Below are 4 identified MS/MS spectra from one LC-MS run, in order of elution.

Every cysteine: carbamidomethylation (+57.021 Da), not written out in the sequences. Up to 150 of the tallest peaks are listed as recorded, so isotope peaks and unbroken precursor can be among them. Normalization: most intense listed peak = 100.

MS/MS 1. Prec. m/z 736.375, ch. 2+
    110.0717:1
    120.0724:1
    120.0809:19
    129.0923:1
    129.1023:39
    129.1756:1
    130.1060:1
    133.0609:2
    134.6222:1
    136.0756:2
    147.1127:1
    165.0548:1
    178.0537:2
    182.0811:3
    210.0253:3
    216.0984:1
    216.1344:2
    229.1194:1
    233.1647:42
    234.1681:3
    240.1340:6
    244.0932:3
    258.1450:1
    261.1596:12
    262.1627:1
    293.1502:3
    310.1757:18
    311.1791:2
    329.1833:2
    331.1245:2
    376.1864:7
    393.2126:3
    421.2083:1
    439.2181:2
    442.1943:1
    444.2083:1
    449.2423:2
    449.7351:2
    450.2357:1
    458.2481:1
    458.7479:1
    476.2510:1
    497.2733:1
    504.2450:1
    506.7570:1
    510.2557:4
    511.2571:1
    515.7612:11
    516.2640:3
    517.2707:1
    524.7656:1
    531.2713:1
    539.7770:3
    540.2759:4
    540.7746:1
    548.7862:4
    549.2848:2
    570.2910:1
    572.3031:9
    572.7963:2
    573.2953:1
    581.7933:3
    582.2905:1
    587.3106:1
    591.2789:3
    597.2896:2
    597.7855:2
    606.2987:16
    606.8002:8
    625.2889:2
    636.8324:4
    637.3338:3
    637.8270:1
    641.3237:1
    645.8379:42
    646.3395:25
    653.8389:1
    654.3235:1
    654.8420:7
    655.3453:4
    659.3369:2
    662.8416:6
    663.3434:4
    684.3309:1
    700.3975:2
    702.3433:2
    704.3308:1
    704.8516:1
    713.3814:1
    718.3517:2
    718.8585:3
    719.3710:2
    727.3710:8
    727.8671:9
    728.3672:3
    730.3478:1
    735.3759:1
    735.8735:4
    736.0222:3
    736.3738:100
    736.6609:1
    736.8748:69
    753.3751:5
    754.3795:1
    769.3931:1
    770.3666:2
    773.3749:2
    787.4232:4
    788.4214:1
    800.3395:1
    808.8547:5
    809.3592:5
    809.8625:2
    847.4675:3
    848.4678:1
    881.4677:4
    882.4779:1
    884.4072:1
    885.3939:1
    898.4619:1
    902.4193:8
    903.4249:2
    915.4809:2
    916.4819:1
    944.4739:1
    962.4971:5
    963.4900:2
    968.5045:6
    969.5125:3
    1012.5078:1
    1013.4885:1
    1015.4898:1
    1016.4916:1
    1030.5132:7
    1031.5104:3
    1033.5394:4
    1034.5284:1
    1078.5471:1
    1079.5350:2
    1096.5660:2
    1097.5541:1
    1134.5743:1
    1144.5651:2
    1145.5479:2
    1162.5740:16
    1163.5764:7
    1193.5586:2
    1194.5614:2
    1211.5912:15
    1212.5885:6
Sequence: FIDQSKKDAEKY
Estimated confidence: 99%
Other possibilities: none found
Backbone bonds with an ion: 11 of 11
Protein's organism: Homo sapiens
Measured neutral mass: 1470.735 Da
Ions assigned: 736.3738 is precursor++, 736.8748 is precursor++ M+1, 233.1647 is a_2, 645.8379 is b_11++, 646.3395 is b_11++ M+1, 120.0809 is Imm-F, 310.1757 is y_2, 1162.5740 is b_10, 606.2987 is y_10++, 1211.5912 is y_10, 261.1596 is b_2, 727.8671 is precursor-NH3++, 727.3710 is precursor-H2O++, 606.8002 is y_10++ M+1, 1163.5764 is b_10 M+1, 376.1864 is b_3, 662.8416 is y_11++, 1212.5885 is y_10 M+1, 240.1340 is internal-EK-H2O, 968.5045 is y_8, 962.4971 is b_8, 753.3751 is y_6, 540.2759 is y_9-NH3++, 548.7862 is y_9++, 510.2557 is y_4, 636.8324 is b_11-H2O++, 1033.5394 is b_9, 663.3434 is y_11++ M+1, 881.4677 is y_7, 234.1681 is a_2 M+1, 539.7770 is y_9-H2O++, 637.3338 is b_11-H2O++ M+1, 581.7933 is b_10++, 244.0932 is internal-DQ, 847.4675 is b_7, 293.1502 is y_2-NH3, 969.5125 is y_8 M+1, 591.2789 is b_5, 182.0811 is y_1, 728.3672 is precursor-NH3++ M+1, 1096.5660 is y_9, 1144.5651 is b_10-H2O, 597.7855 is y_10-NH3++, 719.3710 is b_6, 625.2889 is y_5, 311.1791 is y_2 M+1, 136.0756 is Imm-Y, 1194.5614 is y_10-NH3, 329.1833 is internal-AEK, 439.2181 is y_3, 331.1245 is internal-DQS, 216.1344 is internal-SK, 1079.5350 is y_9-NH3, 702.3433 is b_6-NH3, 549.2848 is y_9++ M+1, 597.2896 is y_10-H2O++, 1145.5479 is b_10-NH3, 504.2450 is b_4, 582.2905 is b_10++ M+1, 444.2083 is internal-IDQS, 540.7746 is y_9-NH3++ M+1, 262.1627 is b_2 M+1, 882.4779 is y_7 M+1, 1134.5743 is a_10, 216.0984 is internal-QS, 848.4678 is b_7 M+1, 511.2571 is y_4 M+1, 754.3795 is y_6 M+1, 229.1194 is internal-ID, 654.3235 is y_11-NH3++, 421.2083 is y_3-H2O, 258.1450 is internal-EK, 1078.5471 is y_9-H2O, 653.8389 is y_11-H2O++, 476.2510 is a_4

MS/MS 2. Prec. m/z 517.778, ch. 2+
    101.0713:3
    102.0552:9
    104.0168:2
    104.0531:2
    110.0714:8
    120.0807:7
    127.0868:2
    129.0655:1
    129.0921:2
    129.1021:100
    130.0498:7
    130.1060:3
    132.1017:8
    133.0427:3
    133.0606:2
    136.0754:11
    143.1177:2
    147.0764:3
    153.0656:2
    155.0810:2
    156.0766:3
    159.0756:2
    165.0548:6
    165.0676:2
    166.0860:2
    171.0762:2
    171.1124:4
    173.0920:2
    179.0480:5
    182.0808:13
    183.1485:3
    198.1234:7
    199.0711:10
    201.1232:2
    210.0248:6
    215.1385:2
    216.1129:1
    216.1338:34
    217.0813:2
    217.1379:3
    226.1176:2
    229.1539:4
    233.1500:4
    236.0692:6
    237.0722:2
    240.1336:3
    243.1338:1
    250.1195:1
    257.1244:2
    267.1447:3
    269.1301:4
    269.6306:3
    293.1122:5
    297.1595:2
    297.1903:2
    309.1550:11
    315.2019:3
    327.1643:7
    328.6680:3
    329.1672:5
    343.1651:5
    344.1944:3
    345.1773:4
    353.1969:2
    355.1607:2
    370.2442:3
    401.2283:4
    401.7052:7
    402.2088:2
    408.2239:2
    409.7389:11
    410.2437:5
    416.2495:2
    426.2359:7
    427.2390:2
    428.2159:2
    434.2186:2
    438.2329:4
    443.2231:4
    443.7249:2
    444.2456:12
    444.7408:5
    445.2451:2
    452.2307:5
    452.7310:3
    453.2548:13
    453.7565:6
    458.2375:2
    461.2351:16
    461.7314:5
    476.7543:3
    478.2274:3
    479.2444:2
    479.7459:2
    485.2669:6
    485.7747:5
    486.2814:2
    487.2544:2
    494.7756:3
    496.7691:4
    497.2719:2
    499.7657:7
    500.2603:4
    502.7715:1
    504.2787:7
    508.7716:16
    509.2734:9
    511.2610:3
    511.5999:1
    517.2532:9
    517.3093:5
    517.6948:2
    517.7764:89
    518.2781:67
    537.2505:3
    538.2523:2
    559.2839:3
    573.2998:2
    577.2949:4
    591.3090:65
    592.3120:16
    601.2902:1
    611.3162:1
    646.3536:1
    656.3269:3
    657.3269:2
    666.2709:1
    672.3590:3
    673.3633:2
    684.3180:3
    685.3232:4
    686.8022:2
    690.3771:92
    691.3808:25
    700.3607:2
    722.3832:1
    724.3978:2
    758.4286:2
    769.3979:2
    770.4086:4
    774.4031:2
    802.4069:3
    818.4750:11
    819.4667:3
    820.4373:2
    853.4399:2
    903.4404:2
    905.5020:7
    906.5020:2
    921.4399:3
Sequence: [Acetyl]-SSKVSRDTL
Estimated confidence: 99%
Other possibilities: none found
Backbone bonds with an ion: 8 of 8
Protein's organism: Homo sapiens
Measured neutral mass: 1033.541 Da
Ions assigned: 690.3771 is y_6, 517.7764 is precursor++, 518.2781 is precursor++ M+1, 591.3090 is y_5, 216.1338 is internal-SK, 691.3808 is y_6 M+1, 592.3120 is y_5 M+1, 508.7716 is precursor-H2O++, 453.2548 is y_8++, 444.2456 is b_4, 409.7389 is y_7++, 818.4750 is y_7, 199.0711 is b_2-H2O, 102.0552 is a_1, 509.2734 is precursor-H2O++ M+1, 132.1017 is y_1, 198.1234 is internal-SK-H2O, 504.2787 is y_4, 327.1643 is b_3-H2O, 130.0498 is b_1, 426.2359 is b_4-H2O, 905.5020 is y_8, 401.7052 is b_7++, 453.7565 is y_8++ M+1, 452.2307 is b_8++, 444.7408 is y_8-NH3++, 410.2437 is y_7++ M+1, 345.1773 is b_3, 401.2283 is y_7-NH3++, 443.2231 is b_8-H2O++, 233.1500 is y_2, 452.7310 is b_8++ M+1, 217.1379 is internal-SK M+1, 672.3590 is y_6-H2O, 802.4069 is b_7, 344.1944 is b_6++, 315.2019 is internal-SKV, 217.0813 is b_2, 673.3633 is y_6-H2O M+1, 458.2375 is internal-VSRD, 443.7249 is b_8-H2O++ M+1, 215.1385 is y_2-H2O, 573.2998 is y_5-H2O, 487.2544 is y_4-NH3, 445.2451 is y_8-NH3++ M+1, 402.2088 is b_7++ M+1, 427.2390 is b_4-H2O M+1, 906.5020 is y_8 M+1, 297.1903 is internal-SKV-H2O, 416.2495 is a_4, 903.4404 is b_8

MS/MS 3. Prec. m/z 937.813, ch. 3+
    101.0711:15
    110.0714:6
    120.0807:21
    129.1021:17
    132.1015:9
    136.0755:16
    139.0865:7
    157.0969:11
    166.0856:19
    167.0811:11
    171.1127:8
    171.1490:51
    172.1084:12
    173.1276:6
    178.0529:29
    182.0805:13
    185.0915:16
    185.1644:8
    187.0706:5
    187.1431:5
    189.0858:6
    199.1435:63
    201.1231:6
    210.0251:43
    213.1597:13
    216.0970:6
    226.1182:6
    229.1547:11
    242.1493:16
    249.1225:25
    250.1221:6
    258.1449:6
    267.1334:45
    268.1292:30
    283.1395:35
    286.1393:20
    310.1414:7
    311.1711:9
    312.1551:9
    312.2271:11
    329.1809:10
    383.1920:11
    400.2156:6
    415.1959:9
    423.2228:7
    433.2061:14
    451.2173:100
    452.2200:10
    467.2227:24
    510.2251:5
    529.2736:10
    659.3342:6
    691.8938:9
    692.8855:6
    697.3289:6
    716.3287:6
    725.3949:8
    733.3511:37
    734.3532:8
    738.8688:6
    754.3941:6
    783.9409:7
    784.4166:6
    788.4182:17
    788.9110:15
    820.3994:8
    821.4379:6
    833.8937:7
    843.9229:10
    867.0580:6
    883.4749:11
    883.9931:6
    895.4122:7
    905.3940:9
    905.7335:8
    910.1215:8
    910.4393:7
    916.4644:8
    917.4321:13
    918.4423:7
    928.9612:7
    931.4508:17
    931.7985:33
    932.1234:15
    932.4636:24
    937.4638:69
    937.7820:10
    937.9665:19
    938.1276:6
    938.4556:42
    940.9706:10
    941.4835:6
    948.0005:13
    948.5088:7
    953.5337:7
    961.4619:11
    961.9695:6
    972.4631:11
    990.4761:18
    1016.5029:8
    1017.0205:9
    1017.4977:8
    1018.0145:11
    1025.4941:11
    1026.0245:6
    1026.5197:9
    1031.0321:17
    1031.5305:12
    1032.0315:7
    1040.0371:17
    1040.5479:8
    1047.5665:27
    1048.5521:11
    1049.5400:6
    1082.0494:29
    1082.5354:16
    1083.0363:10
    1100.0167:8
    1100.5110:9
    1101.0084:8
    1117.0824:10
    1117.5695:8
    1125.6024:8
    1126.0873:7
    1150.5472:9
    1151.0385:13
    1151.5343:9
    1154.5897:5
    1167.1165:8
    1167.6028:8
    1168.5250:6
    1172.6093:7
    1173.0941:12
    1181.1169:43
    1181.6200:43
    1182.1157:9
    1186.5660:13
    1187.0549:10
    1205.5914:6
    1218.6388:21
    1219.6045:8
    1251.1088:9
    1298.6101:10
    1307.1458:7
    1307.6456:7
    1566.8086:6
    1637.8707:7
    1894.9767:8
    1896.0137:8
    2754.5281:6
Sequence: VVLQGNNIILEHHVAQEPSPGQPSTF
Estimated confidence: 90%
Other possibilities: none found
Backbone bonds with an ion: 12 of 25
Protein's organism: Homo sapiens
Measured neutral mass: 2810.417 Da
Ions assigned: 451.2173 is y_4, 199.1435 is b_2, 171.1490 is a_2, 267.1334 is y_2, 1181.6200 is b_22++ M+1, 1181.1169 is b_22++, 733.3511 is y_7, 283.1395 is internal-PGQ, 931.7985 is precursor-H2O+++, 268.1292 is internal-PST-H2O, 249.1225 is y_2-H2O, 467.2227 is internal-PSPGQ, 120.0807 is Imm-F, 286.1393 is internal-PST, 166.0856 is y_1, 1031.0321 is b_19-H2O++, 1040.0371 is b_19++, 101.0711 is Imm-Q, 433.2061 is y_4-H2O, 948.0005 is b_17++, 917.4321 is y_9, 1186.5660 is y_22++, 1031.5305 is b_19-H2O++ M+1, 312.2271 is b_3, 883.4749 is b_16++, 452.2200 is y_4 M+1, 1117.0824 is b_21++, 1182.1157 is b_22++ M+2, 1040.5479 is b_19++ M+1, 725.3949 is b_7, 734.3532 is y_7 M+1, 1894.9767 is b_17, 1307.1458 is y_24++, 1032.0315 is b_19-H2O++ M+2, 1307.6456 is y_24++ M+1, 1172.6093 is b_22-NH3++, 918.4423 is y_9 M+1, 783.9409 is b_14++, 948.5088 is b_17++ M+1, 110.0714 is Imm-H, 821.4379 is b_8-NH3, 716.3287 is y_7-NH3

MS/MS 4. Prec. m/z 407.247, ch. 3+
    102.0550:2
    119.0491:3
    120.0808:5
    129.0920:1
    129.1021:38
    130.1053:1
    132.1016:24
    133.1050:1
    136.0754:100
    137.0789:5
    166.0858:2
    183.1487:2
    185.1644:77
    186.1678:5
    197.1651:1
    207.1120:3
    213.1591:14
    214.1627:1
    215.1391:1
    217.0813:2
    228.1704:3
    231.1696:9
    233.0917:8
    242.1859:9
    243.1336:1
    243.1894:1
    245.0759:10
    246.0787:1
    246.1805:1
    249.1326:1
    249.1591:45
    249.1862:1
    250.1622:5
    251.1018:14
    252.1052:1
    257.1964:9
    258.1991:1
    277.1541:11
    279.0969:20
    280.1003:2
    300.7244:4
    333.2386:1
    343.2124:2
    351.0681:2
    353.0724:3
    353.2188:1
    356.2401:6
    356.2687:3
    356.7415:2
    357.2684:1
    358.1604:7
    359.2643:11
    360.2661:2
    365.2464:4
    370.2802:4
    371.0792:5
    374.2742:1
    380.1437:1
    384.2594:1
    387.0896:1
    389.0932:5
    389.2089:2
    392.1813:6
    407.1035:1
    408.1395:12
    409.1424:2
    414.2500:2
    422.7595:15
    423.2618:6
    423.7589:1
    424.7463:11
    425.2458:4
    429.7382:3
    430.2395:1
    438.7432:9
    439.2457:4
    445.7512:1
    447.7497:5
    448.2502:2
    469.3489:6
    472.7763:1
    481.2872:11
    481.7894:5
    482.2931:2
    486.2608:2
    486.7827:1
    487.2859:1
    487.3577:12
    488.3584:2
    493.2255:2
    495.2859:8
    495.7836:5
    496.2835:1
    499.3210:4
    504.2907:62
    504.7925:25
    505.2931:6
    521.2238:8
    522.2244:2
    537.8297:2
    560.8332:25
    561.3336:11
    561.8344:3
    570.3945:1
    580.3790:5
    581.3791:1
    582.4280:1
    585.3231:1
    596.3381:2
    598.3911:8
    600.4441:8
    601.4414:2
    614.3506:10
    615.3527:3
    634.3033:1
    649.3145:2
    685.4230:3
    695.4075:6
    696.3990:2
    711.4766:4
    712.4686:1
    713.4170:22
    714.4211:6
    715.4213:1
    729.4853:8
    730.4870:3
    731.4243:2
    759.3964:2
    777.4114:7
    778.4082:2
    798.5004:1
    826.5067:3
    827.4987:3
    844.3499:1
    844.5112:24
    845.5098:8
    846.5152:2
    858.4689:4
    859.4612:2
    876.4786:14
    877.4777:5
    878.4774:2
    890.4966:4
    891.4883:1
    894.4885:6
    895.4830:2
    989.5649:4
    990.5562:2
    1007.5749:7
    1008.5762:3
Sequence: VLYDELKKVI
Estimated confidence: 99%
Other possibilities: none found
Backbone bonds with an ion: 9 of 9
Protein's organism: Homo sapiens
Measured neutral mass: 1218.719 Da
Ions assigned: 136.0754 is Imm-Y, 185.1644 is a_2, 504.2907 is y_8++, 249.1591 is internal-LY-CO, 560.8332 is y_9++, 504.7925 is y_8++ M+1, 844.5112 is y_7, 132.1016 is y_1, 279.0969 is internal-YD, 422.7595 is y_7++, 213.1591 is b_2, 251.1018 is internal-YD-CO, 487.3577 is y_4, 408.1395 is internal-YDE, 359.2643 is y_3, 561.3336 is y_9++ M+1, 277.1541 is internal-LY, 245.0759 is internal-DE, 257.1964 is internal-KK, 242.1859 is internal-LK, 231.1696 is y_2, 729.4853 is y_6, 521.2238 is internal-LYDE, 495.2859 is b_8++, 845.5098 is y_7 M+1, 600.4441 is y_5, 1007.5749 is y_8, 358.1604 is internal-DEL, 469.3489 is y_4-H2O, 505.2931 is y_8++ M+2, 356.2401 is y_6-H2O++, 423.2618 is y_7++ M+1, 392.1813 is internal-LYD, 137.0789 is Imm-Y M+1, 250.1622 is internal-LY-CO M+1, 186.1678 is a_2 M+1, 495.7836 is b_8++ M+1, 711.4766 is y_6-H2O, 365.2464 is y_6++, 370.2802 is internal-LKK, 989.5649 is b_8, 499.3210 is internal-ELKK, 300.7244 is y_5++, 228.1704 is internal-KV, 561.8344 is y_9++ M+2, 826.5067 is y_7-H2O, 730.4870 is y_6 M+1, 1008.5762 is y_8 M+1, 488.3584 is y_4 M+1, 280.1003 is internal-YD M+1, 356.7415 is y_6-H2O++ M+1, 409.1424 is internal-YDE M+1, 990.5562 is y_8-NH3, 217.0813 is internal-DE-CO, 414.2500 is y_7-NH3++, 522.2244 is internal-LYDE M+1, 846.5152 is y_7 M+2, 102.0550 is Imm-E, 360.2661 is y_3 M+1, 243.1336 is internal-EL, 215.1391 is internal-EL-CO, 214.1627 is b_2 M+1, 258.1991 is internal-KK M+1, 133.1050 is y_1 M+1, 252.1052 is internal-YD-CO M+1, 496.2835 is b_8++ M+2, 243.1894 is internal-LK M+1, 246.0787 is internal-DE M+1

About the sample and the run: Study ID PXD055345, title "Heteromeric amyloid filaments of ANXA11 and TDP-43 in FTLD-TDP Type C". The sample derives from Homo sapiens. Conditions of this sample: material: prefrontal cortex, sarkosyl-insoluble filament extract; clinical group: FTLD-TDP type C; extract: sarkosyl-insoluble, chymotrypsin digest; fraction: 1. Proteins were cut into peptides with chymotrypsin. MS instrument: Q Exactive Plus | fragmentation: HCD.